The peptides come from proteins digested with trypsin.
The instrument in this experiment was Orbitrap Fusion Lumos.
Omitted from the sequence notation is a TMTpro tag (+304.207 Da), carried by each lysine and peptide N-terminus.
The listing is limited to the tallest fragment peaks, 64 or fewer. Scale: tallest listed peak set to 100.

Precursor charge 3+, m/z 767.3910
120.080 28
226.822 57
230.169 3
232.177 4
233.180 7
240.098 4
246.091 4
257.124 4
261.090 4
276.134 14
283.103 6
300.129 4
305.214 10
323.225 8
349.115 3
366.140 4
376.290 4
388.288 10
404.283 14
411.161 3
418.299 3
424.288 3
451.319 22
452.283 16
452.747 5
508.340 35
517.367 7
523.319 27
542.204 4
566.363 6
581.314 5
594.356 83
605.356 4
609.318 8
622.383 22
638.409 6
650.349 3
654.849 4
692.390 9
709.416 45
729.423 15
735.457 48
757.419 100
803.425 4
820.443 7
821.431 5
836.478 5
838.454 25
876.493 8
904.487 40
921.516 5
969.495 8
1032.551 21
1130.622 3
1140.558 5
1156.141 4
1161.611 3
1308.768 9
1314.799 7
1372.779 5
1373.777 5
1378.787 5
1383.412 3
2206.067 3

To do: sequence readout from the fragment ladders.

The precursor appears at m/z 767.3910 with charge 3+; its neutral mass is 2299.151 Da.

Reading the y ions from the C-terminus, with water plus a proton (19.018) as the start:
y1 451.319: +432.301 = K(+304.21)
y2 508.340: +57.021 = G
y3 622.383: +114.043 = N
y4 709.416: +87.033 = S
y5 838.454: +129.038 = E
y6 969.495: +131.041 = M
y8 1140.558: +171.063 = tentatively G + N, order unknown
Spacing between the final y ion and MH+: 1159.60 = a gap (residues unknown)

b ladder, starting at 1.007 for a proton, read from the N-terminus:
b1 452.283: +451.276 = F with the terminal +304.21
b2 523.319: +71.036 = A
b3 594.356: +71.037 = A
b4 757.419: +163.063 = Y
b5 904.487: +147.068 = F
b6 1032.551: +128.064 = Q

Given the precursor mass, the b ion at 1032.551 and the y ion at 1140.558 break bonds that are 128.06 apart: Q

Putting the steps together: FAAYFQQ[171.063 Da]MESNGK. This is not a full sequence.

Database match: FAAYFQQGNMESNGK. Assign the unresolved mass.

The gap of 171.063 is GN, calculated 171.064.
Calculated mass 2299.155 Da; observed 2299.151 Da.

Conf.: almost certain, 99%
Peak labels:
| m/z | ion |
|---|---|
| 451.319 | y1+ |
| 508.340 | y2+ |
| 622.383 | y3+ |
| 709.416 | y4+ |
| 838.454 | y5+ |
| 969.495 | y6+ |
| 1140.558 | y8+ |
| 452.283 | b1+ |
| 523.319 | b2+ |
| 594.356 | b3+ |
| 757.419 | b4+ |
| 904.487 | b5+ |
| 1032.551 | b6+ |
| 605.356 | y3-NH3+ |
| 692.390 | y4-NH3+ |
| 820.443 | y5-H2O+ |
| 821.431 | y5-NH3+ |
| 424.288 | a1+ |
| 566.363 | a3+ |
| 729.423 | a4+ |
| 876.493 | a5+ |
| 246.091 | internal-NM |
| 257.124 | internal-QQ |
| 261.090 | internal-ME |
| 276.134 | internal-FQ |
| 300.129 | internal-QGN |
| 120.080 | F immonium |
| 305.214 | tag ion |